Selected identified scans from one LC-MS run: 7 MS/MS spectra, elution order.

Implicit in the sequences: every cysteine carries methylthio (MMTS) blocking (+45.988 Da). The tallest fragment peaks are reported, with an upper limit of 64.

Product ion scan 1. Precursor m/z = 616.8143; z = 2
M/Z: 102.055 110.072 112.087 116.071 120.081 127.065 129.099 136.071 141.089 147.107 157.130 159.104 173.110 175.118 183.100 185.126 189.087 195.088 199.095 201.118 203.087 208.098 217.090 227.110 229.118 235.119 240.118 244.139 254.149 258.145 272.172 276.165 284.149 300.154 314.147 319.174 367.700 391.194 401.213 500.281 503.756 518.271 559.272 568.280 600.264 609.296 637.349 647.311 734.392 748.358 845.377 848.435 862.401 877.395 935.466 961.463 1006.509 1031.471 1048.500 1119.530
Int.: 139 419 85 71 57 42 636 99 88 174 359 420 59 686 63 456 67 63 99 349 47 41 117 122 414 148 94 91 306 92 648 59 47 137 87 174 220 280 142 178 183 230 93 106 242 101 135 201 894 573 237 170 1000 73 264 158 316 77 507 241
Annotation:
175.118  y1
276.165  y2
518.271  y4
647.311  y5
748.358  y6
862.401  y7
961.463  y8
1048.500  y9
1119.530  y10
185.126  b2
845.377  y7-NH3
1031.471  y9-NH3
254.149  b3-H2O
258.145  int. ASV
102.055  imm(E)
112.087  imm(R-NH3)
Potential peptides:
  IASVNTENQTR	99%
Elemental formula: C49H85N17O20; Order taken from the database: N8-Q9

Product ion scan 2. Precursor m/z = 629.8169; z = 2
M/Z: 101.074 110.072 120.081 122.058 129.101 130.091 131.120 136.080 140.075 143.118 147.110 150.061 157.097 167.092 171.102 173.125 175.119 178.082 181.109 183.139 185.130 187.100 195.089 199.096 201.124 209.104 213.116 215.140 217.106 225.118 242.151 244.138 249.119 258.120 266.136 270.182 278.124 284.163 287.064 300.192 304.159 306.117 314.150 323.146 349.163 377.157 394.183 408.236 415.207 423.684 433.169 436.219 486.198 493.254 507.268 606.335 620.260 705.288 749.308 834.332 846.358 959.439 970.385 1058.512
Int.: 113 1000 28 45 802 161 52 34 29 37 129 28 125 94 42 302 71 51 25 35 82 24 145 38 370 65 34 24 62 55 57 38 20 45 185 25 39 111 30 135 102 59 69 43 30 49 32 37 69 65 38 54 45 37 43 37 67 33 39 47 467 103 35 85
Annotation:
175.119  y1
304.159  y2
620.260  y5
749.308  y6
846.358  y7
423.684  y7++
959.439  y8
1058.512  y9
201.124  b2
300.192  b3
173.125  a2
Potential peptides:
  TVVLPESNDER	99%
Elemental formula: C52H87N15O21; Order taken from the database: T1-V2, S7-D9

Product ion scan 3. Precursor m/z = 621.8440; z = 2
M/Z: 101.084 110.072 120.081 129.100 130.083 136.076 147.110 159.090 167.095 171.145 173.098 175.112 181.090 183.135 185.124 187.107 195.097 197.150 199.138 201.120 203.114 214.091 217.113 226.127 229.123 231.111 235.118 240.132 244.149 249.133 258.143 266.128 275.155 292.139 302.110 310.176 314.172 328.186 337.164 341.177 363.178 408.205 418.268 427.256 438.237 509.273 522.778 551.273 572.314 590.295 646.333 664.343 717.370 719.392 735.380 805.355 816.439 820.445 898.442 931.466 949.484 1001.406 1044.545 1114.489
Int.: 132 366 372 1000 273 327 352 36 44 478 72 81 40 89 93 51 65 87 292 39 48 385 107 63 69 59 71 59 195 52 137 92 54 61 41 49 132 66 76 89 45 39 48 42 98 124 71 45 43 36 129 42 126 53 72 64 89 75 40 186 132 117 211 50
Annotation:
310.176  y2
509.273  y5
646.333  y6
717.370  y7
816.439  y8
931.466  y9
1044.545  y10
522.778  y10++
572.314  y11++
427.256  b4
266.128  int. AHG
328.186  int. VLD
337.164  int. AHGA
110.072  imm(H)
136.076  imm(Y)
Potential peptides:
  VVLDVAHGAAYK	98%
Elemental formula: C57H91N15O16; Protein: Phosphoglucosamine mutase (glmM, A8FKE8); Organism: Campylobacter jejuni; Order taken from the database: G8-A10, Y11-K12

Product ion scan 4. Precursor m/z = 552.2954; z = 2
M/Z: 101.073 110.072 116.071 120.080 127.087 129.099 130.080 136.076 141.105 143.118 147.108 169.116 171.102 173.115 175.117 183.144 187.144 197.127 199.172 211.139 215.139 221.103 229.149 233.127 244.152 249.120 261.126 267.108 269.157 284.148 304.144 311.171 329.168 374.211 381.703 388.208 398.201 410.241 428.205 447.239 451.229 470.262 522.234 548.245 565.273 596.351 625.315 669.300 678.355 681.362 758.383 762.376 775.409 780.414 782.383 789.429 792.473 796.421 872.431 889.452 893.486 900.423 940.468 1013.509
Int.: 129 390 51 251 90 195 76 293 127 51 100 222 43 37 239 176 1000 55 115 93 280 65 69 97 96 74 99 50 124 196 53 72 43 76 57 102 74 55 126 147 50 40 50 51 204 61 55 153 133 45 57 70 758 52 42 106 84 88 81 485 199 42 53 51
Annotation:
175.117  y1
451.229  y3
565.273  y4
678.355  y5
775.409  y6
388.208  y6++
889.452  y7
215.139  b2
548.245  y4-NH3
758.383  y6-NH3
872.431  y7-NH3
197.127  b2-H2O
311.171  b3-H2O
187.144  a2
120.080  imm(F)
Potential peptides:
  TLNPLNFER	99%
Elemental formula: C49H78N14O15; Protein: Glutamyl-tRNA(Gln) amidotransferase subunit A (gatA, A8FMB2); Organism: Campylobacter jejuni; Order taken from the database: T1-L2, F7-E8

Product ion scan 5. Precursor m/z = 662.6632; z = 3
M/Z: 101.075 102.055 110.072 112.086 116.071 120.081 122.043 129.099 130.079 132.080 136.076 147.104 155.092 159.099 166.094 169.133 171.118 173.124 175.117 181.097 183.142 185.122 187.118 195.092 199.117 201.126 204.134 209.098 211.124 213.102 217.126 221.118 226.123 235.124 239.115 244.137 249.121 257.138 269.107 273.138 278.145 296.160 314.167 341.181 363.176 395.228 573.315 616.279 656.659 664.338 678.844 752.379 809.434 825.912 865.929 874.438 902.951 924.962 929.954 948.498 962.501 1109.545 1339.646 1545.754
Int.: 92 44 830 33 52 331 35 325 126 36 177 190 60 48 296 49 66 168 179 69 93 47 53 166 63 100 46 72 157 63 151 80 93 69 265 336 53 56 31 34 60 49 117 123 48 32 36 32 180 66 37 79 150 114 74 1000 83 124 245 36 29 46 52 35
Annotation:
175.117  y1
809.434  y6
678.844  y10++
752.379  y11++
825.912  y12++
874.438  y13++
924.962  y14++
239.115  b2
948.498  y7-NH3
1339.646  y10-NH3
865.929  y13-NH3++
656.659  parent-H2O+++
110.072  imm(H)
112.086  imm(R-NH3)
120.081  imm(F)
136.076  imm(Y)
Potential peptides:
  HTPFFNNYRPQFYVR	99%
Elemental formula: C95H128N26O22; Protein: Elongation factor Tu (tuf, A8FKQ5); Organism: Campylobacter jejuni; Order taken from the database: N6-R9, P10-V14

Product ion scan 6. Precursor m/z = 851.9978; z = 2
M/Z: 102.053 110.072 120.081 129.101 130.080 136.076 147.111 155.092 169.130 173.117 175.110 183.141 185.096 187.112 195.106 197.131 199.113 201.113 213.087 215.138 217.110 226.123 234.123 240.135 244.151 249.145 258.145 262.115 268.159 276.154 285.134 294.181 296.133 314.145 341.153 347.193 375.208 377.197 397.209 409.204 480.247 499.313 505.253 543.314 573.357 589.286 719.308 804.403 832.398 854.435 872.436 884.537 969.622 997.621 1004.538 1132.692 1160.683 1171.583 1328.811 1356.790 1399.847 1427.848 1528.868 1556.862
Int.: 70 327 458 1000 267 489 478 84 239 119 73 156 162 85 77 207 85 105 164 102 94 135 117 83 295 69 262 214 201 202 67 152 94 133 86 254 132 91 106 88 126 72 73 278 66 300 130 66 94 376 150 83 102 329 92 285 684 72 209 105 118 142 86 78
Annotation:
147.111  y1
276.154  y2
347.193  y3
543.314  y5
573.357  b5
884.537  b8
997.621  b9
499.313  b9++
1160.683  b10
1356.790  b12
1427.848  b13
1556.862  b14
258.145  y2-H2O
1528.868  y13-H2O
129.101  a2
969.622  a9
1132.692  a10
1328.811  a12
1399.847  a13
215.138  int. IT
397.209  int. PVAE
120.081  imm(F)
136.076  imm(Y)
Potential peptides:
  VGLFRPITLYPVAEK	99%
Elemental formula: C82H131N19O20; Order taken from the database: V1-R5, P6-T8, P11-V12

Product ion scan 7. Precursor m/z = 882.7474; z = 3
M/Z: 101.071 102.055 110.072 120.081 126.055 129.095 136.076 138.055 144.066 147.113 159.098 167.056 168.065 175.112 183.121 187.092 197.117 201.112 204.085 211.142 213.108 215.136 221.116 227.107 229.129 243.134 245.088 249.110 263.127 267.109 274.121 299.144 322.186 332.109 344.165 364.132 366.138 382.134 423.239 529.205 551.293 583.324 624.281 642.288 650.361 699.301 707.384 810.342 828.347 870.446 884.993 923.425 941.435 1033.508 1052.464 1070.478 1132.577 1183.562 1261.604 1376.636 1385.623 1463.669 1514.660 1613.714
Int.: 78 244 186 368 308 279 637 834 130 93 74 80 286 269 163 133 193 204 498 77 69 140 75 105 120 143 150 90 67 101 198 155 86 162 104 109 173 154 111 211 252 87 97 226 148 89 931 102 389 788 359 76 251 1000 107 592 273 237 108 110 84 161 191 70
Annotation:
322.186  y2
423.239  y3
551.293  y4
650.361  y5
707.384  y6
870.446  y7
1033.508  y8
1132.577  y9
1261.604  y10
1376.636  y11
1463.669  y12
267.109  b2
382.134  b3
529.205  b4
642.288  b5
699.301  b6
828.347  b7
941.435  b8
1070.478  b9
1183.562  b10
1385.623  b12
1514.660  b13
1613.714  b14
624.281  b5-H2O
810.342  b7-H2O
923.425  b8-H2O
1052.464  b9-H2O
102.055  a1
243.134  int. EL
332.109  int. SDE
101.071  imm(Q)
110.072  imm(H)
120.081  imm(F)
136.076  imm(Y)
Potential peptides:
  EHDFIGELEISDEVYYGVQTFR	99%
Elemental formula: C120H172N28O40; Protein: Aspartate ammonia-lyase (aspA, A0A5T2CP69); Organism: Campylobacter jejuni; Order taken from the database: E1-H2, F21-R22

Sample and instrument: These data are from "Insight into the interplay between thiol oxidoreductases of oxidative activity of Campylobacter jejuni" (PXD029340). The biological material was derived from Campylobacter jejuni subsp. jejuni 81116. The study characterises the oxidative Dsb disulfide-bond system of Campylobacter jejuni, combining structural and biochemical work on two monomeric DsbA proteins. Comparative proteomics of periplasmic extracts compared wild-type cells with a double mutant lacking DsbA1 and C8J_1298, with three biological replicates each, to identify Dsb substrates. Periplasmic extracts (TSE osmotic shock), TCA precipitation, TCEP reduction, MMTS blocking, trypsin digestion, Oasis SPE; nanoAcquity UPLC BEH C18 (160 min ACN gradient) coupled to Q Exactive; pooled samples also measured in three m/z ranges. Sample conditions: strain: 81116; genome: CP000814; material: cells; extract: periplasmic proteins (osmotic shock, TCA precipitation); medium: BHI with 5% fetal bovine serum; time: 16-18 h; setting: microaerobic, 37 °C. The enzyme used for digestion was trypsin. The instrument in this experiment was Q Exactive.